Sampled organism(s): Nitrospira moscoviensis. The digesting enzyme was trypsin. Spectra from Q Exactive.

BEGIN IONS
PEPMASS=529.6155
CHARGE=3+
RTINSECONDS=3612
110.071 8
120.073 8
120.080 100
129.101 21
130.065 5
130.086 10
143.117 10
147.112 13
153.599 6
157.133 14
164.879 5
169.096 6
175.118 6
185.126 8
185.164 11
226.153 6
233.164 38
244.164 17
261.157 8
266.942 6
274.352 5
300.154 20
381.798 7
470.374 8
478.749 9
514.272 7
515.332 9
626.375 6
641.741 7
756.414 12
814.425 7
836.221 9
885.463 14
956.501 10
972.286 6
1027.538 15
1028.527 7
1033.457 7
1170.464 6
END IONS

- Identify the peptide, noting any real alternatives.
  FLADIAAEMGRPAPK
Confidence: 0.99
Other possibilities: n/a

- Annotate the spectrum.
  [(120.080, "immonium F"), (129.101, "y1-H2O"), (130.086, "y1-NH3"), (147.112, "y1"), (157.133, "internal LA-CO"), (169.096, "internal PA"), (185.126, "internal LA"), (226.153, "y2-H2O"), (233.164, "a2"), (244.164, "y2"), (261.157, "b2"), (300.154, "internal LAD"), (478.749, "y9^2"), (514.272, "y10^2"), (756.414, "y7"), (885.463, "y8"), (956.501, "y9"), (1027.538, "y10")]

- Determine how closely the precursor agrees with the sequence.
  Using the theoretical m/z of 529.6168, one obtains an error of -2.5 ppm.